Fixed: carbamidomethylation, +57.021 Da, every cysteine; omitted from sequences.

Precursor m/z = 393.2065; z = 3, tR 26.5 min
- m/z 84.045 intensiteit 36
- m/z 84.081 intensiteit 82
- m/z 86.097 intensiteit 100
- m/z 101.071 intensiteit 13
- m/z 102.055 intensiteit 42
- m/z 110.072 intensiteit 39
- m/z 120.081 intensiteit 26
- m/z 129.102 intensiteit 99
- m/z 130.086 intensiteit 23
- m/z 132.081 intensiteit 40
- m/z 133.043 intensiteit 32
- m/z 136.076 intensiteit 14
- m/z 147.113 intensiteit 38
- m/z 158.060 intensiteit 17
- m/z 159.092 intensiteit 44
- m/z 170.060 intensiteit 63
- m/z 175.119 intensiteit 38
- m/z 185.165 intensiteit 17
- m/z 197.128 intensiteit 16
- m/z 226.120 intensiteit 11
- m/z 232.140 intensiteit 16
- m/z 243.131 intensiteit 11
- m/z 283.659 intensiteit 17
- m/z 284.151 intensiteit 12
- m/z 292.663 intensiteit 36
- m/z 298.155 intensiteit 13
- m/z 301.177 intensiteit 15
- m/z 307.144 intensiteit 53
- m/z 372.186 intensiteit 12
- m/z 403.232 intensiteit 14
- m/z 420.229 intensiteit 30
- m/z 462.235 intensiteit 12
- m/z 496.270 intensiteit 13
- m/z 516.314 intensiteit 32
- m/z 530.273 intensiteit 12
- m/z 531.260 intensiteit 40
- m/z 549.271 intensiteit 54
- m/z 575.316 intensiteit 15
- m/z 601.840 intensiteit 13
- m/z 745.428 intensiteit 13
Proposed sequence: WKQSVELCK
Assignment confidence: 0.99
PTMs: only the fixed ones
Theoretical neutral mass: 1176.5961 Da
Error: +1.3 ppm
Intensity explained: 59%
Observed mass: 1176.598 Da
Residues whose order the peaks leave open: K2-S4
Fragment assignments:
* 84.045 = imm(E-H2O)
* 84.081 = imm(K-NH3)
* 86.097 = imm(L/I)
* 101.071 = imm(Q)
* 102.055 = imm(E)
* 129.102 = y1-H2O
* 130.086 = y1-NH3
* 133.043 = imm(C(cam))
* 147.113 = y1
* 159.092 = imm(W)
* 298.155 = b2-NH3
* 307.144 = y2
* 420.229 = y3
* 496.270 = y8^2+
* 530.273 = b4
* 531.260 = y4-H2O
* 549.271 = y4

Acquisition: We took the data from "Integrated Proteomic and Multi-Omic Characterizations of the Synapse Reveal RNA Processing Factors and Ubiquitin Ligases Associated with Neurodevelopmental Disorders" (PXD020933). Species listed for the study: Homo sapiens and Mus musculus. Sample conditions: strain: hiPSC-derived induced neurons; material: induced neurons; time: 3 weeks; extract: postsynaptic density fraction. Enzyme used for proteolysis: trypsin. The fragmentation method was HCD, and the measurements were made on Q Exactive.